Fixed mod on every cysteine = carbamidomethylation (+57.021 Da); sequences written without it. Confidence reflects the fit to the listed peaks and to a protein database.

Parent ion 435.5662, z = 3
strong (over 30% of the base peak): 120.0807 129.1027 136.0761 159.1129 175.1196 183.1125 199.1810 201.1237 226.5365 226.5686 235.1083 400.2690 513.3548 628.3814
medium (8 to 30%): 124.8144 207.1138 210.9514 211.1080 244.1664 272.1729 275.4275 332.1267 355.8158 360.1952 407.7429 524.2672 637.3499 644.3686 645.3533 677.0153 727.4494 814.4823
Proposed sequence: EVDFSVDIPKR
Match confidence: 99%
Mods: none; Molecular formula: C58H93N15O19; Error: -0.3 ppm; Share of listed intensity explained: 37%; Backbone bonds with an ion: 6 of 10
What each peak is: imm F at 120.0807, y(1) at 175.1196, a(2) at 201.1237, b(2)-18 at 211.1080, y(3) at 400.2690, y(7)(2+) at 407.7429, y(4) at 513.3548, y(5) at 628.3814, y(6) at 727.4494, y(7) at 814.4823

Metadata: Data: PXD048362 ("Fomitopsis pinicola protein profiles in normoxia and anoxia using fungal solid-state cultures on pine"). This one is from Fomitopsis pinicola. Proteins run briefly into SDS-PAGE, excised as a single band, trypsin digested; peptides analysed by LC-MS/MS on an Orbitrap (Q-Exactive HF / Exploris 480). Proteolysis was carried out with trypsin. Which instrument? Orbitrap Exploris 480.